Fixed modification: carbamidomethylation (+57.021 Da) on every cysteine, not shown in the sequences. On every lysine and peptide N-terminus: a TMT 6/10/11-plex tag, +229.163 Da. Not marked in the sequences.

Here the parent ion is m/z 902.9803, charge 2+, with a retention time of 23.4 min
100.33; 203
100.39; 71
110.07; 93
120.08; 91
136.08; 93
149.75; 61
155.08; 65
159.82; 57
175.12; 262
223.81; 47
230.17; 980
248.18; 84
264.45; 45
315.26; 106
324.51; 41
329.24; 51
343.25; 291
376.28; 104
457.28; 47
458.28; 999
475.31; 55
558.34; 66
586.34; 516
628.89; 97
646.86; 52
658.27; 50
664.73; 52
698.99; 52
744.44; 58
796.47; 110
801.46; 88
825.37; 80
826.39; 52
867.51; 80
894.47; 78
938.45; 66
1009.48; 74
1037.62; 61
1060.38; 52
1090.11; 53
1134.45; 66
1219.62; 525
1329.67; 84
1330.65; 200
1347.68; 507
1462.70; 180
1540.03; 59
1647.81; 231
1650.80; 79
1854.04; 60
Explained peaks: [(136.08, "Y immonium"), (175.12, "y1"), (230.17, "tag ion"), (315.26, "a1"), (343.25, "b1"), (458.28, "b2"), (558.34, "a3"), (586.34, "b3"), (796.47, "b5"), (825.37, "y7"), (867.51, "b6"), (894.47, "parent-NH3²⁺"), (938.45, "y8"), (1037.62, "b8"), (1219.62, "y11"), (1330.65, "y12-NH3"), (1347.68, "y12"), (1462.70, "y13")]
Peptide: LDQPIALGYCNVGR
Confidence in the match: 0.99
Could also be: n/a
Mods: only the fixed ones; Formula: C76[13C]4H130N21[15N]O23S; Theoretical neutral mass: 1803.9504 Da; Precursor error: -2.4 ppm; Matched intensity: 69%; Bonds covered: 8 of 13; Observed mass: 1803.946 Da; Order not fixed by the main ion series: P4-I5, Y9-G13

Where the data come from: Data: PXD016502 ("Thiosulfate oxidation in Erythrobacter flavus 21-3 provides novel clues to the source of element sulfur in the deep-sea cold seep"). Source species: Qipengyuania flava. Sample details: strain: 21-3; genome: CP032228; material: cells; genotype: wild type; medium: 2216E marine broth in artificial seawater. Peptides were generated by digestion with trypsin. Peptides were fragmented with HCD and the spectra were recorded on Q Exactive Plus.